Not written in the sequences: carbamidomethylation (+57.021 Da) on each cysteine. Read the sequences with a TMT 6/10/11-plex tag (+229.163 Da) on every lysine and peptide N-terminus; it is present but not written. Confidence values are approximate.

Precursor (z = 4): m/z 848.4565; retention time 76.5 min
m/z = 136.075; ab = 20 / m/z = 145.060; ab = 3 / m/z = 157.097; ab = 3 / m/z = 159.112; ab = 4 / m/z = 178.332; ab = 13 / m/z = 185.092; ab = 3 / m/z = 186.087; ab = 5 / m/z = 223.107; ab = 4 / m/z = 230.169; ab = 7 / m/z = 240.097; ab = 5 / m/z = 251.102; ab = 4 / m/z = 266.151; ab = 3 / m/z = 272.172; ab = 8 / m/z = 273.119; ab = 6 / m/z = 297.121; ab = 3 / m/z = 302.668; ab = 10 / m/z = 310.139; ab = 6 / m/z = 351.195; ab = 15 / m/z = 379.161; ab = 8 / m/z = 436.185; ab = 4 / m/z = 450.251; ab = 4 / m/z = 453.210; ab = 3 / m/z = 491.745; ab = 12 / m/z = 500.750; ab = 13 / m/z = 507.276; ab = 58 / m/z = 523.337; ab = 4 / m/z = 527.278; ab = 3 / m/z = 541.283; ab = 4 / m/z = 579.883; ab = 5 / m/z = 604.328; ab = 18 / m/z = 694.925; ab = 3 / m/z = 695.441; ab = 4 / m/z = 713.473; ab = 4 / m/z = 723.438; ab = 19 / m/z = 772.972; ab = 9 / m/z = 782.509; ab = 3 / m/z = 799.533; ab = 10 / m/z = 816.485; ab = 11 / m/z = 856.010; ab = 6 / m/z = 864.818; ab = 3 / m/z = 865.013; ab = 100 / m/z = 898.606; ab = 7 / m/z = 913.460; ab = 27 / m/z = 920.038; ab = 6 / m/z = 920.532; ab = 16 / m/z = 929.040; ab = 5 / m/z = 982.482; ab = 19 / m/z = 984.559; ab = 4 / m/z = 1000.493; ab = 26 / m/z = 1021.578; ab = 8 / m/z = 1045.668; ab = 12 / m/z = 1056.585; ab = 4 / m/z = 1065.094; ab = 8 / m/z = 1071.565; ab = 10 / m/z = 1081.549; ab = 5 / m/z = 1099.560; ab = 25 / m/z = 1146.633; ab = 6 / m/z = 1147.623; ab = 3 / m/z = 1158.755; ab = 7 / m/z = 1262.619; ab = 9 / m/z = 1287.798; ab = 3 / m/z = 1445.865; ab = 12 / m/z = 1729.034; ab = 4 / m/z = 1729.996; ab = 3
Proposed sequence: YGGPPPDSVYSGQQPSVGTEIFVGKIPR, 99%
Modifications: only the fixed ones | Monoisotopic mass: 3389.8025 Da | Matched intensity: 83% | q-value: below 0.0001 | Source protein: Heterogeneous nuclear ribonucleoprotein Q (SYNCRIP, O60506) | Protein positions: 144-171 | Species: Homo sapiens | Neutral mass: 3389.797 Da
Assignments: 136.075 immonium Y | 145.060 SG internal | 157.097 VG internal | 185.092 PS internal | 186.087 GQ internal | 223.107 YS-CO internal | 230.169 cleaved tag | 251.102 YS internal | 272.172 y2 | 273.119 SGQ internal | 310.139 PPD internal | 436.185 YSGQ internal | 450.251 b2 | 507.276 b3 | 523.337 y7++ | 579.883 y8++ | 604.328 b4 | 694.925 y10++ | 723.438 y11++ | 772.972 y12++ | 782.509 y5-NH3 | 799.533 y5 | 816.485 y13++ | 856.010 y14-H2O++ | 865.013 y14++ | 898.606 y6 | 913.460 b7 | 920.038 y15-H2O++ | 920.532 y15-NH3++ | 929.040 y15++ | 982.482 b8-H2O | 984.559 y16-NH3++ | 1000.493 b8 | 1021.578 y17++ | 1045.668 y7 | 1056.585 y18-NH3++ | 1065.094 y18++ | 1071.565 a9 | 1081.549 b9-H2O | 1099.560 b9 | 1146.633 y19++ | 1158.755 y8 | 1262.619 b10 | 1287.798 y9 | 1445.865 y11 | 1729.034 y14

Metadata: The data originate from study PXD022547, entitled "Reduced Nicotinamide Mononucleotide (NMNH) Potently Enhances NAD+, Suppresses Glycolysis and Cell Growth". The sample originates from Homo sapiens. Proteins extracted in 8 M urea, reduced, alkylated, trypsin digested 14 h, TMT sixplex labelled, pooled, desalted, HPLC fractionated; nano-LC-MS/MS on Orbitrap Fusion Lumos in data-dependent acquisition. Experimental condition: material: cultured cells. Digestion: trypsin. The measurements used Orbitrap Fusion Lumos as the mass spectrometer and HCD for fragmentation.